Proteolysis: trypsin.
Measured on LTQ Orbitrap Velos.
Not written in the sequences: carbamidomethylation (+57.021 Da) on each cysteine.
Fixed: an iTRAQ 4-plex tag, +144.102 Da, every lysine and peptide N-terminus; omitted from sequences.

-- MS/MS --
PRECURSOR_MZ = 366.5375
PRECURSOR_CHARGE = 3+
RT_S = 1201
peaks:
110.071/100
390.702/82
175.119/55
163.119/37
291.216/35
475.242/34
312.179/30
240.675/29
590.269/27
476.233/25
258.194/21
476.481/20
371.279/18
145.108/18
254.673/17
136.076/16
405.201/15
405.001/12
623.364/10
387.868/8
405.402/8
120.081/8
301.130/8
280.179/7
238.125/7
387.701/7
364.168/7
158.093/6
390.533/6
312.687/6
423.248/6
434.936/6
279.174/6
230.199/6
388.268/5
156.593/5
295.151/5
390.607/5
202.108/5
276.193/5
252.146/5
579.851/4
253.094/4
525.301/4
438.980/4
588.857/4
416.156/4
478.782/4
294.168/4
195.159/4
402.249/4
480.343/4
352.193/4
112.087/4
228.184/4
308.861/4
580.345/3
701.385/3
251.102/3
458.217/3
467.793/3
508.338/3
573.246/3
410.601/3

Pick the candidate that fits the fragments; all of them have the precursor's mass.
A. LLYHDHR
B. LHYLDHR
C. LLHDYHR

Answer: C
Ion matches (b and y): 6 for A, 5 for B and 12 for C.

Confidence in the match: confident, 99%
What each peak is:
175.119 → y1
312.179 → y2
156.593 → y2++
475.242 → y3
238.125 → y3++
590.269 → y4
364.168 → y5++
258.194 → b1
371.279 → b2
508.338 → b3
254.673 → b3++
623.364 → b4
158.093 → y1-NH3
294.168 → y2-H2O
295.151 → y2-NH3
458.217 → y3-NH3
573.246 → y4-NH3
230.199 → a1
480.343 → a3
253.094 → int. HD
301.130 → int. YH
416.156 → int. HDY
110.071 → immonium H
112.087 → immonium R-NH3
136.076 → immonium Y
145.108 → whole tag